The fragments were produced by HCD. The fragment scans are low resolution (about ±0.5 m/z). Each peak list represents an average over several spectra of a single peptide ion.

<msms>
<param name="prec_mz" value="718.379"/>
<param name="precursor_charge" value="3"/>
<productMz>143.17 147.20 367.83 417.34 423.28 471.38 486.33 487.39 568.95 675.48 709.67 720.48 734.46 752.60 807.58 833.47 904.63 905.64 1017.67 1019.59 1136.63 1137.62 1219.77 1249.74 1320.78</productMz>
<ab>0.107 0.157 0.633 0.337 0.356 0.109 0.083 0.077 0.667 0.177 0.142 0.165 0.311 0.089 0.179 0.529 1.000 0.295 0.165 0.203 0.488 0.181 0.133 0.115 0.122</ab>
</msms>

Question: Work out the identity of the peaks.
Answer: y1 +K (147.20), y6 (720.48), y7 +S (807.58), y8 +P (904.63), y9 +L (1017.67), y11 +SD (1219.77), y12 +T (1320.78), b3 +REH (423.28), b6 +PDV (734.46), b6 2+ (367.83), b7 +V (833.47), b10 +TSD (1136.63), b10 2+ (568.95), b11 +L (1249.74), b7 2+ or b11 3+ (417.34), y8 isotope (905.64), b10 isotope (1137.62)

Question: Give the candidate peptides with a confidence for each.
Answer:
1) REHPDVVTSDLPSIAFLEK [99%]

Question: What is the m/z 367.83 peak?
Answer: m/z 367.83 corresponds to b6 2+, i.e. the first 6 residues (REHPDV), charge 2+.

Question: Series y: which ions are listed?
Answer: y1, y6, y7, y8, y9, y11 and y12.

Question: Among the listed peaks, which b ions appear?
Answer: b3, b6, b7, b10 and b11.